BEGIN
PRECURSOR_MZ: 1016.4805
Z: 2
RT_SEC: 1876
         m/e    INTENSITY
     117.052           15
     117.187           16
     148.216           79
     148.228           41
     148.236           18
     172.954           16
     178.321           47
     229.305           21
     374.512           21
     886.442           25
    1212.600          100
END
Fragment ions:
m/z 886.442: y9
m/z 1212.600: y13
Peptide: STLDSSASAPASAPAGQTAEGR
Assignment confidence: weak, 60%

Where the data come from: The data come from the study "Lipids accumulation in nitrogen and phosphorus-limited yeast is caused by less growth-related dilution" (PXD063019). Organisms in this study: Yarrowia lipolytica and Rhodotorula toruloides. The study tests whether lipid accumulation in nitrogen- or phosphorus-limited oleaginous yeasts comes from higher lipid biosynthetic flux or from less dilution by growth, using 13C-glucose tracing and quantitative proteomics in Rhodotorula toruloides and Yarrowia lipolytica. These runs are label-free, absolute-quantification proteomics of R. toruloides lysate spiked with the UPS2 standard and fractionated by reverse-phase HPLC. Sample conditions: strain: IFO0880; material: cells; method: label-free data-dependent acquisition, Orbitrap Fusion Lumos. The sample was digested using trypsin. Precursors were fragmented using HCD.